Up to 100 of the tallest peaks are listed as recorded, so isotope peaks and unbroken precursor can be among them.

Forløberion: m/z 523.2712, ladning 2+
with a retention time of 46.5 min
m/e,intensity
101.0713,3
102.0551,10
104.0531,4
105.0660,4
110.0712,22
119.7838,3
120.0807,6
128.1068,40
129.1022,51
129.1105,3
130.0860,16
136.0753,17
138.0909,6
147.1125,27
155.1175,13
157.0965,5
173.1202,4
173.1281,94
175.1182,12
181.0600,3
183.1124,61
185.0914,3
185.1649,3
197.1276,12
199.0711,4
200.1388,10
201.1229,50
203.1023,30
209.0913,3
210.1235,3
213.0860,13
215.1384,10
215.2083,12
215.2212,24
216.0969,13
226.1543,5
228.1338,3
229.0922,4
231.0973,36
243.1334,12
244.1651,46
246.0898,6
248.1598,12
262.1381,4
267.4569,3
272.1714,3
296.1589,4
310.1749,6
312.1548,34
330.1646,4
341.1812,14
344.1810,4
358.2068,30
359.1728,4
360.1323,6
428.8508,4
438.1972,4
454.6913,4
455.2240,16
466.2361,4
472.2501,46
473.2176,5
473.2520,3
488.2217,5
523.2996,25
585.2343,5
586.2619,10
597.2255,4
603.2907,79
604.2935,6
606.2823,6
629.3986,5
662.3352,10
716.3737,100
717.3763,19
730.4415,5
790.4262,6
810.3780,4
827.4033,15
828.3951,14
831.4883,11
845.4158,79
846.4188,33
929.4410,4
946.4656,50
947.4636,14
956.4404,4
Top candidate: VTELMNNPK (prob. 99%)
Calculated mass: 1044.5274 Da | Precursor error: +0.4 ppm | Share of listed intensity explained: 74% | Cleavages seen: 8 of 8 | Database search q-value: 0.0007 | Neutral mass: 1044.528 Da | Order not shown by the fragments: none
Annotation: 716.3737 = y6; 173.1281 = a2; 845.4158 = y7; 603.2907 = y5; 183.1124 = b2-H2O; 129.1022 = y1-H2O; 201.1229 = b2; 946.4656 = y8; 244.1651 = y2; 472.2501 = y4; 231.0973 = internal TE; 312.1548 = b3-H2O; 846.4188 = y7 13C; 203.1023 = internal TE-CO; 358.2068 = y3; 147.1125 = y1; 717.3763 = y6 13C; 455.2240 = y4-NH3; 130.0860 = y1-NH3; 827.4033 = y7-H2O; 947.4636 = y8 13C; 341.1812 = y3-NH3; 828.3951 = y7-NH3; 213.0860 = internal TE-H2O; 243.1334 = internal EL; 586.2619 = y5-NH3; 215.1384 = internal EL-CO; 102.0551 = immonium E; 604.2935 = y5 13C; 360.1323 = internal MNN; 246.0898 = internal MN; 226.1543 = y2-H2O; 473.2176 = internal LMNN; 330.1646 = b3; 344.1810 = internal TEL; 929.4410 = y8-NH3; 229.0922 = internal NN; 104.0531 = immonium M; 359.1728 = internal LMN; 473.2520 = y4 13C

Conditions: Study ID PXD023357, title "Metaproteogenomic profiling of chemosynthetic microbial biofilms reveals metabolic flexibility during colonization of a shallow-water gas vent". The sample: organism: microbial mat metagenome (Epsilon- and Gammaproteobacteria); material: filamentous microbial biofilm; setting: shallow-water marine gas vent, about 3 m depth; extract: total protein, Laemmli buffer and urea, in-gel trypsin digest; method: label-free nanoLC-MS/MS, C18, Q Exactive HF, data-dependent acquisition. The digestion used trypsin.